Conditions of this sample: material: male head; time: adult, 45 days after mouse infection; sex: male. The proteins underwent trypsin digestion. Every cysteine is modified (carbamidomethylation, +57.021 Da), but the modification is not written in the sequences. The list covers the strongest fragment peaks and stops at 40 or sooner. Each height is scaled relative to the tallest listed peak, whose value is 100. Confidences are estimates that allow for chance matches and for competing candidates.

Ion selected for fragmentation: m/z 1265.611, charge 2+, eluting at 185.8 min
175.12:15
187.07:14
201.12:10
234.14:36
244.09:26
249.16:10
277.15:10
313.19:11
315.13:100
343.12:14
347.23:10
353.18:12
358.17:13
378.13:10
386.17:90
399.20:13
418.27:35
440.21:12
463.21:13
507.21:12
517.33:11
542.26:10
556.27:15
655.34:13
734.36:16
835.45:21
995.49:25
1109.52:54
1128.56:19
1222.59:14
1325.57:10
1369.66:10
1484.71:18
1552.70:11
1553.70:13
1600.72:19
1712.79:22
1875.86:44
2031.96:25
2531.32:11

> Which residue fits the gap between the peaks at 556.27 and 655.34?
gap=99.07; residue=valine (V); residue mass=99.07

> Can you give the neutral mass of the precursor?
First m/z − 1.00728, then × 2: 2529.207 Da.

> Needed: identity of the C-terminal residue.
Lysine, i.e. K.

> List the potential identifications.
1. ADQAIGVYIDDFINCGSSSVAISK 99%

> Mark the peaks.
b2 = 187.07, int(IS) = 201.12, y2 = 234.14, int(DQ) = 244.09, int(YI-CO) = 249.16, int(YI) = 277.15, int(QAI) = 313.19, b3 = 315.13, y3 = 347.23, a4 = 358.17, int(DDF) = 378.13, b4 = 386.17, y4 = 418.27, int(YIDD) = 507.21, y5 = 517.33, b6 = 556.27, b7 = 655.34, y9 = 835.45, y10 = 995.49, y11 = 1109.52, y13 = 1369.66, y14 = 1484.71, y16 = 1712.79, y17 = 1875.86, y19 = 2031.96

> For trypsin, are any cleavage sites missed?
Missed sites: 0.

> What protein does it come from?
Putative guanine nucleotide-binding protein beta 1, 4 (G protein beta1, 4) (G4VTR5), residues 291 to 314.

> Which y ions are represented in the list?
y2, y3, y4, y5, y9, y10, y11, y13, y14, y16, y17 and y19.